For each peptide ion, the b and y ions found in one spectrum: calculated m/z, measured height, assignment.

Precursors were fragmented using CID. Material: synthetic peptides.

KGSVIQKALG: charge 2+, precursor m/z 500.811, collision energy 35
-----
186.124   5 <b2+>
189.123   10 <y2+>
243.158   1 <b5++>
260.160   5 <y3+>
273.156   1 <b3+>
315.203   1 <y6++>
371.235   4 <b7++>
372.224   13 <b4+>
388.255   13 <y4+>
406.753   47 <b8++>
408.253   6 <y8++>
436.764   3 <y9++>
463.295   100 <b9++>
485.308   24 <b5+>
516.314   7 <y5+>
613.367   26 <b6+>
629.398   11 <y6+>
728.466   5 <y7+>
741.462   40 <b7+>
812.499   25 <b8+>
815.499   12 <y8+>
872.520   28 <y9+>
-----

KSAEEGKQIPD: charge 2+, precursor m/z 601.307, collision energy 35
-----
231.098   51 <y2+>
344.182   4 <y3+>
416.214   2 <b4+>
472.240   6 <y4+>
486.261   11 <b9++>
534.788   15 <b10++>
545.257   4 <b5+>
657.357   4 <y6+>
730.373   7 <b7+>
786.399   4 <y7+>
858.432   4 <b8+>
915.442   2 <y8+>
971.516   100 <b9+>
986.479   3 <y9+>
1073.511   10 <y10+>
-----

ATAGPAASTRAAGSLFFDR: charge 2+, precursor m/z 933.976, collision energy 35
-----
290.146   2 <y2+>
301.151   3 <b4+>
398.203   1 <b5+>
437.214   3 <y3+>
442.733   3 <b10++>
469.241   2 <b6+>
540.278   3 <b7+>
542.281   2 <b13++>
570.301   2 <y10++>
584.283   10 <y4+>
620.825   2 <y11++>
627.310   2 <b8+>
642.339   1 <b15++>
664.341   6 <y12++>
697.367   8 <y5+>
699.860   4 <y13++>
783.905   10 <y15++>
784.399   8 <y6+>
789.407   4 <b17++>
812.416   16 <y16++>
841.420   22 <y7+>
846.921   1 <b18++>
847.934   12 <y17++>
884.458   23 <b10+>
898.458   4 <y18++>
912.457   85 <y8+>
955.496   3 <b11+>
983.495   35 <y9+>
1026.533   13 <b12+>
1083.554   8 <b13+>
1170.586   7 <b14+>
1283.670   14 <b15+>
1327.675   1 <y12+>
1430.739   11 <b16+>
1577.807   4 <b17+>
1692.834   100 <b18+>
1694.861   9 <y17+>
-----

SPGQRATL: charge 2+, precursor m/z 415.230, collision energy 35
-----
132.102   6 <y1+>
185.092   18 <b2+>
233.150   12 <y2+>
242.114   5 <b3+>
299.159   2 <b6++>
304.187   2 <y3+>
323.188   18 <y6++>
349.683   54 <b7++>
370.172   8 <b4+>
371.714   100 <y7++>
460.288   15 <y4+>
526.273   6 <b5+>
588.346   15 <y5+>
597.310   16 <b6+>
645.368   63 <y6+>
698.358   17 <b7+>
742.421   3 <y7+>
-----

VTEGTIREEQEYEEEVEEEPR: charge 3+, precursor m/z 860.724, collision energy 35
-----
272.172   26 <y2+>
330.166   5 <b3+>
379.214   5 <b7++>
387.187   8 <b4+>
401.214   28 <y3+>
443.735   5 <b8++>
444.209   3 <y7++>
488.235   5 <b5+>
508.256   8 <b9++>
530.257   49 <y4+>
572.286   8 <b10++>
573.251   5 <y9++>
601.319   23 <b6+>
636.807   15 <b11++>
654.783   15 <y10++>
659.299   100 <y5+>
718.339   38 <b12++>
719.304   10 <y11++>
757.420   18 <b7+>
758.368   74 <y6+>
782.860   46 <b13++>
847.381   36 <b14++>
886.463   8 <b8+>
887.411   31 <y7+>
912.376   92 <y14++>
961.437   41 <b16++>
990.427   13 <y15++>
1015.505   15 <b9+>
1016.453   67 <y8+>
1025.958   38 <b17++>
1046.969   8 <y16++>
1090.479   67 <b18++>
1097.493   5 <y17++>
1126.004   10 <y18++>
1143.564   5 <b10+>
1145.496   41 <y9+>
1155.001   95 <b19++>
1190.525   28 <y19++>
1203.527   8 <b20++>
1241.049   8 <y20++>
1272.607   21 <b11+>
1308.559   10 <y10+>
1435.670   13 <b12+>
1564.713   8 <b13+>
1565.660   3 <y12+>
1693.755   3 <b14+>
1822.798   3 <b15+>
-----

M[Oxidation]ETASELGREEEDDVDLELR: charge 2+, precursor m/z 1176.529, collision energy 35
-----
530.330   100 <y4+>
744.425   89 <y6+>
844.410   33 <y14++>
859.452   89 <y7+>
974.479   22 <y8+>
1038.490   67 <y18++>
1103.011   11 <y19++>
1103.521   22 <y9+>
1493.606   44 <b13+>
1608.633   33 <b14+>
1822.728   44 <b16+>
-----

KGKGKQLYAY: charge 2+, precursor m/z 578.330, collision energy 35
-----
182.081   4 <y1+>
186.124   2 <b2+>
253.118   7 <y2+>
314.219   5 <b3+>
371.240   5 <b4+>
416.182   4 <y3+>
452.274   24 <b8++>
485.771   6 <y8++>
487.793   100 <b9++>
499.335   6 <b5+>
514.282   12 <y9++>
529.266   5 <y4+>
627.394   3 <b6+>
657.324   2 <y5+>
740.478   15 <b7+>
785.419   1 <y6+>
842.441   8 <y7+>
903.541   16 <b8+>
970.536   2 <y8+>
974.578   4 <b9+>
1027.557   14 <y9+>
-----

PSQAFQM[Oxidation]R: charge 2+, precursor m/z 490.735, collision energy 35
-----
175.119   10 <y1+>
185.092   21 <b2+>
299.144   5 <y4++>
313.151   26 <b3+>
322.154   19 <y2+>
384.188   33 <b4+>
398.692   20 <y6++>
442.208   20 <y7++>
450.213   61 <y3+>
531.256   13 <b5+>
597.281   86 <y4+>
659.315   7 <b6+>
668.318   100 <y5+>
796.377   63 <y6+>
806.350   6 <b7+>
883.409   37 <y7+>
-----

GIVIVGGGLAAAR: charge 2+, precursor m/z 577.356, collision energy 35
-----
175.119   2 <y1+>
246.156   8 <y2+>
270.181   17 <b3+>
317.193   21 <y3+>
383.265   22 <b4+>
388.230   19 <y4+>
442.769   5 <y10++>
482.334   51 <b5+>
492.303   13 <y11++>
501.314   7 <y5+>
539.355   20 <b6+>
548.846   1 <y12++>
558.336   13 <y6+>
596.377   8 <b7+>
615.357   32 <y7+>
653.398   5 <b8+>
672.379   100 <y8+>
766.482   16 <b9+>
771.447   43 <y9+>
837.519   22 <b10+>
884.531   17 <y10+>
908.556   12 <b11+>
979.594   5 <b12+>
983.600   2 <y11+>
-----

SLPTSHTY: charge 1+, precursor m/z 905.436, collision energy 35
-----
420.188   8 <y3+>
507.220   5 <y4+>
608.267   2 <y5+>
623.315   15 <b6+>
705.320   100 <y6+>
724.362   42 <b7+>
-----

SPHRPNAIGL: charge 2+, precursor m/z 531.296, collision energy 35
-----
189.123   2 <y2+>
345.178   10 <b6++>
380.696   7 <b7++>
437.238   27 <b8++>
439.254   100 <y8++>
465.749   8 <b9++>
478.252   5 <b4+>
487.780   3 <y9++>
584.340   6 <y6+>
689.348   4 <b6+>
740.441   4 <y7+>
760.385   3 <b7+>
873.469   2 <b8+>
877.500   2 <y8+>
-----

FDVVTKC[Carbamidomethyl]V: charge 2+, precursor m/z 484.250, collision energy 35
-----
263.103   56 <b2+>
278.117   25 <y2+>
353.202   7 <y6++>
362.171   53 <b3+>
406.212   17 <y3+>
425.710   26 <b7++>
461.239   49 <b4+>
507.260   88 <y4+>
562.287   13 <b5+>
606.328   100 <y5+>
690.382   13 <b6+>
705.396   78 <y6+>
820.423   6 <y7+>
850.413   15 <b7+>
-----

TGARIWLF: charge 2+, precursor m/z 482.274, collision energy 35
-----
159.076   2 <b2+>
166.086   40 <y1+>
279.170   23 <y2+>
343.193   4 <b6++>
386.215   45 <b4+>
399.735   76 <b7++>
465.250   17 <y3+>
499.299   18 <b5+>
578.334   3 <y4+>
685.378   38 <b6+>
734.435   2 <y5+>
798.462   100 <b7+>
805.472   3 <y6+>
-----

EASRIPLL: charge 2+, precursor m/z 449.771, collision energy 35
-----
132.102   29 <y1+>
201.087   5 <b2+>
245.186   14 <y2+>
279.156   7 <b5++>
288.119   2 <b3+>
327.682   34 <b6++>
342.239   100 <y3+>
349.732   2 <y6++>
384.224   69 <b7++>
385.250   36 <y7++>
444.220   2 <b4+>
455.323   8 <y4+>
557.304   19 <b5+>
611.424   2 <y5+>
654.357   12 <b6+>
698.456   8 <y6+>
767.441   56 <b7+>
769.493   2 <y7+>
-----